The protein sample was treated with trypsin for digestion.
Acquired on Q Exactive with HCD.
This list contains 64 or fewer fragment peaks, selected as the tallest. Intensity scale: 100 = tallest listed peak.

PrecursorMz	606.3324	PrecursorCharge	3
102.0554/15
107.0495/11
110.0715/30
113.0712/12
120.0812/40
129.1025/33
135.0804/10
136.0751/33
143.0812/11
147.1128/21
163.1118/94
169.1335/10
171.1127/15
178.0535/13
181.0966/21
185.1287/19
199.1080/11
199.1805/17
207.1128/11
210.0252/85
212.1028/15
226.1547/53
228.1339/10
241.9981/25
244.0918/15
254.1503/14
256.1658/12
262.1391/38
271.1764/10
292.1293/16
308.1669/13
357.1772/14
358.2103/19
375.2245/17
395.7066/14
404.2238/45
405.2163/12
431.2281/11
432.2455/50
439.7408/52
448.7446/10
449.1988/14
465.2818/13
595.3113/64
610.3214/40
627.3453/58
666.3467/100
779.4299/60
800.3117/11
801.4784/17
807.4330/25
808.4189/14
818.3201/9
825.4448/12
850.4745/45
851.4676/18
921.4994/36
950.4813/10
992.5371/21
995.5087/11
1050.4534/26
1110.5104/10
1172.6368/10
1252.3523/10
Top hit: R[+0.9840]IINEPTAAALAYGLDK (low, 45%); or R[+0.9840]IINEPTAAAIAYGLDK (low, 45%)
These differ only by I and L, which have the same mass.
Measured neutral mass: 1815.975 Da
Explained peaks (best match):
666.3467 → y6
595.3113 → y5
779.4299 → y7
627.3453 → b5
439.7408 → b8-H2O++
432.2455 → y4
850.4745 → y8
404.2238 → b7-H2O++
610.3214 → b5-NH3
262.1391 → y2
921.4994 → y9
136.0751 → immonium Y
129.1025 → y1-H2O
807.4330 → b7-H2O
147.1128 → y1
992.5371 → y10
181.0966 → PT-H2O internal
185.1287 → AL internal
375.2245 → y3
292.1293 → AYG internal
171.1127 → GL internal
244.0918 → NE internal
102.0554 → immonium E
254.1503 → b2-NH3
357.1772 → INE internal
808.4189 → b7-NH3
825.4448 → b7
405.2163 → LAYG internal
256.1658 → AAL internal
199.1080 → PT internal
143.0812 → AA internal
1172.6368 → y12-H2O
271.1764 → b2
448.7446 → b8++
228.1339 → IN internal